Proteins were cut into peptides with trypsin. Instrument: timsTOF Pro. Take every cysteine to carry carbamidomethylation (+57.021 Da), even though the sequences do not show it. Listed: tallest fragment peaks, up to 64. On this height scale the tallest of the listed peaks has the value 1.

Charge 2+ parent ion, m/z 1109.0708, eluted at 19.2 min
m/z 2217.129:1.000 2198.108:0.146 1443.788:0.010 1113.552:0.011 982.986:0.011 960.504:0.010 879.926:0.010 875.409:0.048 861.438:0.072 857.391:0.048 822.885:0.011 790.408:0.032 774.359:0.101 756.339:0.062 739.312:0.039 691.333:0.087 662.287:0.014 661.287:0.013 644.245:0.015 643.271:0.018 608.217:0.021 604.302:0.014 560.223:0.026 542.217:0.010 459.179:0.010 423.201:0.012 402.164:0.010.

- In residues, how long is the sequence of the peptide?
  Residue count: 22.

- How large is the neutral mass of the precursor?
  Neutral mass = 2 × (m/z − 1.00728) = 2216.127 Da.

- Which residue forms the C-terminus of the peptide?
  R, that is, arginine.

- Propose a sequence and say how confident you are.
  QTDGGTTITPALTVAVSQDVSR [0.99]

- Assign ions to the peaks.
  604.302 -> y5+ | 691.333 -> y6+ +S | 790.408 -> y7+ +V | 861.438 -> y8+ +A | 960.504 -> y9+ +V | 1443.788 -> y14+ | 402.164 -> b4+ | 459.179 -> b5+ +G | 560.223 -> b6+ +T | 661.287 -> b7+ +T | 774.359 -> b8+ +I | 875.409 -> b9+ +T | 542.217 -> b6-H2O+ | 643.271 -> b7-H2O+ | 644.245 -> b7-NH3+ | 756.339 -> b8-H2O+ | 857.391 -> b9-H2O+ | 2217.129 -> parent+

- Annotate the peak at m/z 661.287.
  The ion b7+ gives the peak at m/z 661.287; it corresponds to the first 7 residues (QTDGGTT), charge 1+.

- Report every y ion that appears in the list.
  y5, y6, y7, y8, y9 and y14.

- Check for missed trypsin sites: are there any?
  No.